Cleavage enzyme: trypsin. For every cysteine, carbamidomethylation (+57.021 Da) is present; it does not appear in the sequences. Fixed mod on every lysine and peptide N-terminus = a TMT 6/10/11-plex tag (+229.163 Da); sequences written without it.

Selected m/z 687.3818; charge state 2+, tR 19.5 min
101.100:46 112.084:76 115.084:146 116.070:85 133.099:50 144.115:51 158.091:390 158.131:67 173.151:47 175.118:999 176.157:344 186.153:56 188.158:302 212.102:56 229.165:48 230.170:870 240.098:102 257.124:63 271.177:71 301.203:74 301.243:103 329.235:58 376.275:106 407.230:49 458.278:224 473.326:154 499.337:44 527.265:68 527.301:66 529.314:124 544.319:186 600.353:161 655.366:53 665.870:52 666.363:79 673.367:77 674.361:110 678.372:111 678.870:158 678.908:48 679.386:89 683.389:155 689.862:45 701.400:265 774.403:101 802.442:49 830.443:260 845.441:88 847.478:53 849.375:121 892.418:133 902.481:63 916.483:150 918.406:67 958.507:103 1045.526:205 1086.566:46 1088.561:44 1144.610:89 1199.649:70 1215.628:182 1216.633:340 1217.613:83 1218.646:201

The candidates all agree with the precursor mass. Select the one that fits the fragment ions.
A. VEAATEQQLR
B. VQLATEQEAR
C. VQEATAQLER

A, sequence VEAATEQQLR.

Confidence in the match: 99%
Annotation: 175.118 is y1 +R, 544.319 is y4 +QQL, 673.367 is y5 +E, 774.403 is y6 +T, 845.441 is y7 +A, 916.483 is y8 +A, 1045.526 is y9 +E, 329.235 is b1 +V, 458.278 is b2 +E, 529.314 is b3 +A, 600.353 is b4 +A, 701.400 is b5 +T, 830.443 is b6 +E, 958.507 is b7 +Q, 1086.566 is b8 +Q, 1199.649 is b9 +L, 158.091 is y1-NH3, 271.177 is y2-NH3, 527.301 is y4-NH3, 683.389 is b5-H2O, 301.243 is a1, 678.372 is parent-H2O^2, 678.870 is parent-NH3^2, 257.124 is QQ internal, 230.170 is tag ion